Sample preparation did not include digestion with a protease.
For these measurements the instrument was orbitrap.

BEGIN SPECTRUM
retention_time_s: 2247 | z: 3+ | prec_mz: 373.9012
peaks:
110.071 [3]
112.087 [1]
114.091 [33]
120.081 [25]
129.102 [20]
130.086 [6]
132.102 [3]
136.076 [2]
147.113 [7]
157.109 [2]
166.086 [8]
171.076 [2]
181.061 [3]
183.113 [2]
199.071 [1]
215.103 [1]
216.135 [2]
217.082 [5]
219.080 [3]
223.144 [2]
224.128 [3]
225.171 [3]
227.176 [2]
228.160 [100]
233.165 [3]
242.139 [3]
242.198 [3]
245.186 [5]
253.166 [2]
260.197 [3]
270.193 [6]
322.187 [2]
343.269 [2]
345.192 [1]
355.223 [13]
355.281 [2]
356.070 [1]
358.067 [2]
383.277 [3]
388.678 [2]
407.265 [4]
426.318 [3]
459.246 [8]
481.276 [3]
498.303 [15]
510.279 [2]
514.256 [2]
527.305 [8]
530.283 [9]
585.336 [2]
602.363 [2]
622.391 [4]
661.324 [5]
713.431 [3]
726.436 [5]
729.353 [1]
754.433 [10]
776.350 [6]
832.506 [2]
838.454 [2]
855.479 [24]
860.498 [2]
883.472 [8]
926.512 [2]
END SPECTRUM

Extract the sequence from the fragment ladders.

Precursor m/z = 373.9012, charge = 3+, neutral mass = 1118.682 Da.

y-ion ladder, read starting at the C-terminus, from H2O plus a proton (19.018):
y1 147.113: +128.095 = K
y2 260.197: +113.084 = L/I
y3 407.265: +147.068 = F
y5 622.391: +215.126 = a gap (could be K + S, in either order)
From: last y ion; to: whole peptide (MH+); difference: 497.30 = a gap, left open

The b ladder begins at 1.007 (a proton) and is read from the N-terminus:
b2 270.193: +269.186 = a gap (could be L/I + R, in either order)
b3 383.277: +113.084 = L/I
b4 498.303: +115.026 = D
b5 585.336: +87.033 = S
b6 713.431: +128.095 = K
b7 860.498: +147.067 = F
From the final b ion to the whole peptide (MH+ minus water): 241.18 = a gap (could be K + L/I, in either order)

Partial sequence: <269.186>LDSKFLK. L stands for leucine or isoleucine, which have the same mass.

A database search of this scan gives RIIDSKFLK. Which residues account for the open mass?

The gap of 269.186 is RI, calculated 269.185.
Total: 1118.681 Da calculated, 1118.682 Da from the precursor.

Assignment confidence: almost certain, 99%
Fragment annotation:
112.087,imm R-NH3
120.081,imm F
129.102,y(1)-H2O
130.086,y(1)-NH3
147.113,y(1)
242.198,a(2)
253.166,b(2)-NH3
260.197,y(2)
270.193,b(2)
355.281,a(3)
383.277,b(3)
407.265,y(3)
481.276,b(4)-NH3
498.303,b(4)
585.336,b(5)
622.391,y(5)
713.431,b(6)
832.506,a(7)
860.498,b(7)